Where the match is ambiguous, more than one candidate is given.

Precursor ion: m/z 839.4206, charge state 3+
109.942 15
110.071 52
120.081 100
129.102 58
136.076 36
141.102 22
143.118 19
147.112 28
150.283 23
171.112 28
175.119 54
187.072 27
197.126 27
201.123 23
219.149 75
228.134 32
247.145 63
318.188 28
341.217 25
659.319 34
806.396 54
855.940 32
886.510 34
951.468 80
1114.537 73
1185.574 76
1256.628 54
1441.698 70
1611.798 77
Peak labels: y1 (147.112); y8 (951.468); y9 (1114.537); y10 (1185.574); y11 (1256.628); y14 (1441.698); y16 (1611.798); y17^2 (855.940); b2 (247.145); b3 (318.188); b8 (806.396); y1-18 (129.102); a2 (219.149); internal GL-28 (143.118); internal GL (171.112); internal GLG (228.134); internal AGLV (341.217); immonium H (110.071); immonium F (120.081); immonium Y (136.076)
Candidate: VFAC(cam)SAGLVGLGGAAAYGGLYYNHK
Certainty: very likely, 90%
Competing matches: none found
Mass error: +3.2 ppm
Explained intensity: 80%
Bonds covered: 10 of 24
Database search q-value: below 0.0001
Species: Toxoplasma gondii
Order not fixed by the main ion series: V1-F2, C4-L8, G10-L11, G12-A14, G18-H24

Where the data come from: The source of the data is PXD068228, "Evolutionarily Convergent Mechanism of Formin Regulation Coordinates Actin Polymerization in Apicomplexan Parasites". Sampled organism(s): Toxoplasma gondii ME49. Recorded for this sample: strain: ME49; extract: in-gel tryptic digest. The digest was prepared with trypsin. The data come from Orbitrap Eclipse.